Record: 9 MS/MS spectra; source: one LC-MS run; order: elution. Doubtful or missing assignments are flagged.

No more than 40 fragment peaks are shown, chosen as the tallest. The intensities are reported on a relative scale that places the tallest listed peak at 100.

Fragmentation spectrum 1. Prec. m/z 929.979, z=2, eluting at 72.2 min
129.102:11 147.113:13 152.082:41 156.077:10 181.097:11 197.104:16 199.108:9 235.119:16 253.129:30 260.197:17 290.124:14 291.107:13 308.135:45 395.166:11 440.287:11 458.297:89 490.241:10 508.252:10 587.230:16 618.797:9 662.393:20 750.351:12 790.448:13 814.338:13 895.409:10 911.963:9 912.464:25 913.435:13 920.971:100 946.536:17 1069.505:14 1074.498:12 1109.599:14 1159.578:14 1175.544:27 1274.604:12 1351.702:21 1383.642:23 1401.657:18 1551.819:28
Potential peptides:
1) (ac)-HQSLGGQYGVQGFPTIK (0.70)
Peaks accounted for:
920.971  parent-H2O++
458.297  y4+
308.135  b2+
152.082  a1+
1551.819  y15+
1383.642  b13-H2O+
1351.702  y13+
662.393  y6+
1401.657  b13+
260.197  y2+
946.536  y9+
1109.599  y10+
290.124  b2-H2O+
1069.505  b10+
291.107  b2-NH3+
790.448  y7+
147.113  y1+
750.351  b7+
395.166  b3+
129.102  y1-H2O+
440.287  y4-H2O+
181.097  internal PT-H2O
508.252  b4+
490.241  b4-H2O+
895.409  b8-H2O+
199.108  internal PT
618.797  b12-H2O++

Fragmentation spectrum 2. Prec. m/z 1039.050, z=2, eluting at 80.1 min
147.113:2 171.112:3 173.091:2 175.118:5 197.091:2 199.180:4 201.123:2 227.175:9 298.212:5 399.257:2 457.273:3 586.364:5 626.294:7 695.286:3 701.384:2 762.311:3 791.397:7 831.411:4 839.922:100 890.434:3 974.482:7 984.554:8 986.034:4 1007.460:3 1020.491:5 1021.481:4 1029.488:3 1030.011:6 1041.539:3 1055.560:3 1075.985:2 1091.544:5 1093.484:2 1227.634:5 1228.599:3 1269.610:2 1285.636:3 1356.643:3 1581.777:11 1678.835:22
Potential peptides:
1) ILATPPQED(cam)APSVDIANIR (0.70)
Peaks accounted for:
839.922  y15++
1678.835  y15+
1581.777  y14+
227.175  b2+
984.554  y9+
791.397  y14++
175.118  y1+
1227.634  y11+
586.364  y5+
298.212  b3+
199.180  a2+
831.411  y15-NH3++
890.434  y16++
399.257  b4+
173.091  internal AT
701.384  y6+

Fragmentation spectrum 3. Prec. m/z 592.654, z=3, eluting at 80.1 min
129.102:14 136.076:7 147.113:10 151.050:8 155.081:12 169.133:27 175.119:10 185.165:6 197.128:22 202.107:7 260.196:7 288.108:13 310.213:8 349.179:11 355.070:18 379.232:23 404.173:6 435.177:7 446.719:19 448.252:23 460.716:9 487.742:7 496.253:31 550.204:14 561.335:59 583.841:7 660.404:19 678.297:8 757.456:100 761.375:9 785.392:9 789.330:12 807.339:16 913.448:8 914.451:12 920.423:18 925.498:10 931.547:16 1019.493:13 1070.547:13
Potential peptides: none found

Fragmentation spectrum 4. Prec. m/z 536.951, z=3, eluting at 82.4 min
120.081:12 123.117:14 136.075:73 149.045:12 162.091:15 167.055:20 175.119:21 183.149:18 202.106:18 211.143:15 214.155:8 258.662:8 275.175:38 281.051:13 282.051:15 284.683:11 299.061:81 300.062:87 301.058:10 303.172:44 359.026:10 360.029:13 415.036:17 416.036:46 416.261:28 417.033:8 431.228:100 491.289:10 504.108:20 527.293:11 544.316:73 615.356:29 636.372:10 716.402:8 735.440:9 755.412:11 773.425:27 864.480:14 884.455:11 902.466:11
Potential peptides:
1) (+26)-IYQIYEGTAQIQR (0.90)
Monoisotopic mass: 1607.8308 Da
Backbone bonds with an ion: 9 of 12
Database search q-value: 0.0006
Source protein: Medium-chain specific acyl-CoA dehydrogenase, mitochondrial (Acadm, P45952)
Peaks accounted for:
431.228  b3+
544.316  b4+
136.075  Y immonium
303.172  b2+
275.175  a2+
615.356  y5+
416.261  y3+
773.425  y7+
175.119  y1+
884.455  y8-H2O+
902.466  y8+
755.412  y7-H2O+
716.402  y6+

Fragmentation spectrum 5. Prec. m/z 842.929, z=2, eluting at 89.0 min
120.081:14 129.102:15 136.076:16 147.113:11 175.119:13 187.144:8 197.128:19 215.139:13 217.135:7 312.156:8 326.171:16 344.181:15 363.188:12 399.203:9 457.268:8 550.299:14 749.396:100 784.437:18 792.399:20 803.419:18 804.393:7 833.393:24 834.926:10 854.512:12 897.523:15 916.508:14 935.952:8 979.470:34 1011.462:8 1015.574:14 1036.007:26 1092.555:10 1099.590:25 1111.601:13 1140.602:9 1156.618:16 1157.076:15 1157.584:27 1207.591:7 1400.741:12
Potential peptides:
1) DAPPFGPPIPNGTTFR with an M+1 precursor (0.90)
Monoisotopic mass: 1682.8417 Da
Backbone bonds with an ion: 6 of 15
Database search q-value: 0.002
Source protein: Signal-induced proliferation-associated 1-like protein 3 (Sipa1l3, G3X9J0)
Peaks accounted for:
749.396  y14++
1099.590  y10+
792.399  y7+
1156.618  y11+
120.081  F immonium
550.299  y10++
175.119  y1+
1400.741  y13+
399.203  internal PPFG

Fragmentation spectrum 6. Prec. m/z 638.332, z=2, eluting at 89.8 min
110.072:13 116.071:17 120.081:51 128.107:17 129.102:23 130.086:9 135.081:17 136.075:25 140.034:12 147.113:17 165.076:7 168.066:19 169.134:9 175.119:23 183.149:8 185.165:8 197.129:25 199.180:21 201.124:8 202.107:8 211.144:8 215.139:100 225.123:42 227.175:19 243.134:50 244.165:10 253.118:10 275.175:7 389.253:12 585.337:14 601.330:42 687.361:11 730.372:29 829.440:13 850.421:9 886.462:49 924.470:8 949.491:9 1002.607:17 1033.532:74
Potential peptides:
1) (ac)-TVFGVEPDLTR (0.85)
Monoisotopic mass: 1274.6507 Da
Backbone bonds with an ion: 7 of 10
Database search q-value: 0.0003
Source protein: Cytosolic non-specific dipeptidase (Cndp2, Q9D1A2)
Peaks accounted for:
215.139  a2+
1033.532  y9+
120.081  F immonium
243.134  b2+
886.462  y8+
601.330  y5+
225.123  b2-H2O+
730.372  y6+
175.119  y1+
116.071  a1+
829.440  y7+
389.253  y3+

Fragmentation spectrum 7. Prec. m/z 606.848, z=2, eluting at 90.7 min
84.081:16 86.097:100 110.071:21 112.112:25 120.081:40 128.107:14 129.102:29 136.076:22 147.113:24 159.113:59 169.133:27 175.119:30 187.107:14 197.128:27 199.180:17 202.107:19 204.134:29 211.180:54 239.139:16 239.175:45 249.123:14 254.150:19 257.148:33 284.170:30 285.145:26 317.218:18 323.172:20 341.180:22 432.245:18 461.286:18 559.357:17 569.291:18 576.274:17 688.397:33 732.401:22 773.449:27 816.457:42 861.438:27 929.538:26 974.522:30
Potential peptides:
1) (+26)-LGGSVELVDIGK (0.90)
Monoisotopic mass: 1211.6762 Da
Backbone bonds with an ion: 8 of 11
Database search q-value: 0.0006
Source protein: Cytosolic non-specific dipeptidase (Cndp2, Q9D1A2)
Peaks accounted for:
86.097  L/I immonium
129.102  y1-H2O+
204.134  y2+
169.133  a2+
197.128  b2+
112.112  a1+
147.113  y1+
341.180  b4+
323.172  b4-H2O+
254.150  b3+
569.291  b6+
317.218  y3+
432.245  y4+
84.081  K-NH3 immonium
187.107  y2-NH3+

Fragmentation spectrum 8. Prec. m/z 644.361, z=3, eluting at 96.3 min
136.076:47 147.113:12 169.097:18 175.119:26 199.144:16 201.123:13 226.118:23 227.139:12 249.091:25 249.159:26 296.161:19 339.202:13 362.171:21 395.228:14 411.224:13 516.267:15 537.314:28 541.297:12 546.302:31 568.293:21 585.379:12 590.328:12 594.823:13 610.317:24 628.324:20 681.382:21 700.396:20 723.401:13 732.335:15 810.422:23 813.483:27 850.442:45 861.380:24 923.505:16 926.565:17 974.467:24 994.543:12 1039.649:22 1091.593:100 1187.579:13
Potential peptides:
1) (+26)-ISSVQSIVPALEIANAHR (0.90)
Monoisotopic mass: 1930.0636 Da
Backbone bonds with an ion: 10 of 17
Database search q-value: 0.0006
Source protein: 60 kDa heat shock protein, mitochondrial (Hspd1, P63038)
Peaks accounted for:
1091.593  y10+
546.302  y10++
175.119  y1+
610.317  b6-H2O+
810.422  y7+
568.293  y5+
681.382  y6+
628.324  b6+
296.161  b3-H2O+
169.097  internal PA
923.505  y8+
199.144  a2+
395.228  b4-H2O+
723.401  b7-H2O+
411.224  internal PALE
201.123  internal SI
541.297  b5+
994.543  y9+
227.139  b2+

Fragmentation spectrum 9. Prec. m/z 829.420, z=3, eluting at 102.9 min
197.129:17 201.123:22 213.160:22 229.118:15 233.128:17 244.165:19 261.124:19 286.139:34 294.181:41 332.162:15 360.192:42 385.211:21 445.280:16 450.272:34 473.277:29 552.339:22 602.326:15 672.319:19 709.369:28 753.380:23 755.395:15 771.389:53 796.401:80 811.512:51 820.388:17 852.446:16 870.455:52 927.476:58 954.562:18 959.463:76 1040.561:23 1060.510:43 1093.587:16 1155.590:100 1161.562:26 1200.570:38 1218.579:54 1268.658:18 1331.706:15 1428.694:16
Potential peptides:
1) (ac)-KEDVGTVVGIDLGTTYSC(cam)VGVFK (0.80)
Peaks accounted for:
1155.590  b11+
796.401  y7+
959.463  y8+
927.476  b9+
1218.579  y11+
771.389  b7+
870.455  b8+
1060.510  y9+
294.181  y2+
1200.570  y11-H2O+
450.272  y4+
286.139  b5++
709.369  y6+
1161.562  y10+
1040.561  b10+
753.380  b7-H2O+
201.123  internal TV
385.211  internal VGID
672.319  b6+
197.129  y3++
852.446  b8-H2O+
1428.694  y13-H2O+
229.118  internal ID
755.395  b15-H2O++

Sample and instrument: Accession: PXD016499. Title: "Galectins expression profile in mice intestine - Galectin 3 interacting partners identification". The origin of the sample is Mus musculus. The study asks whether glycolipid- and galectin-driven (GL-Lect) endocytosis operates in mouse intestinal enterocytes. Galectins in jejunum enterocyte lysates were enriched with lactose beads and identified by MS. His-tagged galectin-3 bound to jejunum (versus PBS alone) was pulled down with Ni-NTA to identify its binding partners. Conditions of this sample: strain: C57BL/6; material: jejunum enterocytes. Protein digestion was performed with trypsin. Precursors were fragmented using HCD.